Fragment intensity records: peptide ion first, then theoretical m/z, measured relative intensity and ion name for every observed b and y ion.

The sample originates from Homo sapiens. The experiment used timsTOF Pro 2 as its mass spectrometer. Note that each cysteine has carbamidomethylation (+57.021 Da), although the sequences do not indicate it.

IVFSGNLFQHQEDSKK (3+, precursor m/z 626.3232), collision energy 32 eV
213.160 | 63 <b2+>
275.208 | 261 <y2+>
360.228 | 290 <b3+>
362.240 | 321 <y3+>
447.260 | 377 <b4+>
477.267 | 261 <y4+>
504.282 | 351 <b5+>
606.309 | 472 <y5+>
618.325 | 297 <b6+>
687.344 | 330 <y11++>
715.855 | 1000 <y12++>
731.409 | 386 <b7+>
734.368 | 151 <y6+>
759.371 | 978 <y13++>
832.905 | 582 <y14++>
871.427 | 762 <y7+>
882.439 | 540 <y15++>
999.485 | 409 <y8+>
1259.638 | 166 <y10+>

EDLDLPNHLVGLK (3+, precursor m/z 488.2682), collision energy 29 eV
416.287 | 271 <y4+>
439.266 | 1000 <y8++>
495.808 | 680 <y9++>
529.371 | 353 <y5+>
553.322 | 580 <y10++>
609.864 | 327 <y11++>
666.430 | 587 <y6+>
780.473 | 290 <y7+>
877.525 | 379 <y8+>
990.609 | 312 <y9+>

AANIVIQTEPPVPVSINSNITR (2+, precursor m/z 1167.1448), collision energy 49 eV
370.208 | 387 <b4+>
469.277 | 581 <b5+>
582.361 | 1000 <b6+>
704.369 | 266 <y6+>
710.420 | 706 <b7+>
811.467 | 564 <b8+>
904.485 | 323 <y8+>
940.510 | 544 <b9+>
1003.553 | 149 <y9+>
1037.563 | 274 <b10+>
1100.606 | 347 <y10+>
1233.684 | 314 <b12+>
1393.780 | 226 <y13+>

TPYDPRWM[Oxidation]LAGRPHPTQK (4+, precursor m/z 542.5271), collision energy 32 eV
275.171 | 1000 <y2+>
362.171 | 331 <b3+>
376.219 | 476 <y3+>
473.272 | 544 <y4+>
477.198 | 343 <b4+>
610.331 | 657 <y5+>
707.383 | 323 <y6+>
797.425 | 484 <y13++>
863.485 | 415 <y7+>
920.506 | 411 <y8+>
991.543 | 541 <y9+>

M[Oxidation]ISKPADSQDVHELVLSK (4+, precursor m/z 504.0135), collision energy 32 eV
234.145 | 522 <y2+>
347.229 | 400 <y3+>
413.245 | 617 <y7++>
446.297 | 437 <y4+>
462.779 | 671 <y8++>
520.293 | 1000 <y9++>
559.381 | 234 <y5+>
573.307 | 349 <b5+>
594.782 | 553 <b11++>
627.838 | 203 <y11++>
685.352 | 363 <y12++>
688.424 | 668 <y6+>
720.870 | 393 <y13++>
727.833 | 787 <b13++>
759.371 | 451 <b7+>
769.396 | 383 <y14++>
825.483 | 285 <y7+>
924.551 | 444 <y8+>

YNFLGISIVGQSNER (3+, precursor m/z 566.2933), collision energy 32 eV
278.114 | 579 <b2+>
418.204 | 1000 <y3+>
425.182 | 572 <b3+>
505.237 | 438 <y4+>
538.266 | 598 <b4+>
595.287 | 350 <b5+>
633.295 | 856 <y5+>
690.317 | 827 <y6+>
708.372 | 484 <b6+>
710.383 | 95 <y13++>
789.385 | 814 <y7+>
795.404 | 739 <b7+>
902.469 | 480 <y8+>
908.488 | 196 <b8+>
989.501 | 497 <y9+>

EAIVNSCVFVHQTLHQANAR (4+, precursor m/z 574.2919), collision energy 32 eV
348.680 | 594 <y6++>
360.199 | 490 <y3+>
413.239 | 526 <b4+>
431.236 | 478 <y4+>
519.776 | 566 <y9++>
559.295 | 920 <y5+>
588.305 | 522 <y10++>
614.314 | 619 <b6+>
637.839 | 623 <y11++>
696.354 | 1000 <y6+>
711.373 | 667 <y12++>
743.361 | 281 <b13++>
760.908 | 583 <y13++>
809.438 | 377 <y7+>
840.923 | 675 <y14++>
873.413 | 173 <b8+>
884.439 | 522 <y15++>
910.485 | 458 <y8+>
941.460 | 944 <y16++>
1038.544 | 707 <y9+>
1175.603 | 197 <y10+>

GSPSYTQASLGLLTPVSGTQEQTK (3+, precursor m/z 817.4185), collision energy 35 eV
248.160 | 291 <y2+>
376.219 | 264 <y3+>
439.714 | 368 <y8++>
492.209 | 377 <b5+>
505.262 | 205 <y4+>
537.775 | 916 <y10++>
588.299 | 1000 <y11++>
593.257 | 253 <b6+>
633.320 | 117 <y5+>
644.841 | 458 <y12++>
721.315 | 255 <b7+>
734.368 | 360 <y6+>
786.436 | 201 <y15++>
791.389 | 182 <y7+>
792.352 | 546 <b8+>
878.421 | 218 <y8+>
879.384 | 341 <b9+>
929.499 | 199 <y18++>
977.490 | 224 <y9+>
992.468 | 306 <b10+>
1049.490 | 80 <b11+>
1074.543 | 544 <y10+>
1162.574 | 253 <b12+>
1175.590 | 190 <y11+>
1288.674 | 176 <y12+>
1376.706 | 245 <b14+>

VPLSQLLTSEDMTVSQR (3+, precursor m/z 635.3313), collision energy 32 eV
303.178 | 699 <y2+>
310.213 | 454 <b3+>
390.210 | 426 <y3+>
489.278 | 1000 <y4+>
525.303 | 242 <b5+>
577.261 | 150 <y10++>
590.326 | 761 <y5+>
638.387 | 448 <b6+>
721.366 | 442 <y6+>
751.471 | 570 <b7+>
836.393 | 408 <y7+>
852.519 | 190 <b8+>
965.436 | 251 <y8+>
1052.468 | 298 <y9+>
1183.620 | 114 <b11+>
1266.599 | 248 <y11+>

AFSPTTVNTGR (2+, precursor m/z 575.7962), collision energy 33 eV
306.145 | 1000 <b3+>
447.231 | 875 <y4+>
546.299 | 667 <y5+>
605.293 | 853 <b6+>
647.347 | 689 <y6+>
748.395 | 706 <y7+>
845.448 | 220 <y8+>
919.452 | 452 <b9+>
932.480 | 305 <y9+>

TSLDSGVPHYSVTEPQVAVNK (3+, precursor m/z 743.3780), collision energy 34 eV
378.224 | 1000 <y7++>
417.198 | 127 <b4+>
504.230 | 660 <b5+>
529.251 | 300 <b10++>
530.330 | 482 <y5+>
736.381 | 634 <y13++>
755.441 | 579 <y7+>
784.907 | 701 <y14++>
906.468 | 71 <y17++>
963.981 | 502 <y18++>
985.531 | 574 <y9+>
1064.039 | 563 <y20++>

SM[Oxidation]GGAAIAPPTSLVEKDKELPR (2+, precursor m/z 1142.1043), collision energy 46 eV
385.256 | 195 <y3+>
491.192 | 586 <b6+>
604.276 | 741 <b7+>
642.393 | 1000 <y5+>
675.313 | 684 <b8+>
772.366 | 287 <b9+>
885.515 | 609 <y7+>
1608.896 | 374 <y14+>

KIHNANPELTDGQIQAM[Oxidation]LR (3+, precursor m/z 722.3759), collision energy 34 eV
288.203 | 253 <y2+>
317.671 | 286 <y5++>
374.213 | 348 <y6++>
379.245 | 228 <b3+>
388.214 | 186 <b7++>
435.238 | 116 <y3+>
452.735 | 445 <b8++>
466.753 | 317 <y8++>
493.288 | 224 <b4+>
506.276 | 1000 <y4+>
509.277 | 978 <b9++>
559.801 | 424 <b10++>
564.325 | 160 <b5+>
574.790 | 381 <y10++>
617.315 | 221 <b11++>
631.332 | 438 <y11++>
634.334 | 819 <y5+>
645.826 | 333 <b12++>
678.368 | 542 <b6+>
695.853 | 346 <y12++>
709.855 | 715 <b13++>
744.380 | 355 <y13++>
747.418 | 553 <y6+>
766.397 | 274 <b14++>
775.421 | 174 <b7+>
830.426 | 191 <b15++>
865.945 | 267 <b16++>
875.477 | 267 <y7+>
893.941 | 319 <y16++>
904.464 | 267 <b8+>
932.498 | 314 <y8+>
939.462 | 260 <b17++>
962.471 | 160 <y17++>
1017.548 | 174 <b9+>
1047.525 | 298 <y9+>
1118.595 | 302 <b10+>
1148.573 | 166 <y10+>
1261.657 | 153 <y11+>
1290.644 | 143 <b12+>
1418.702 | 181 <b13+>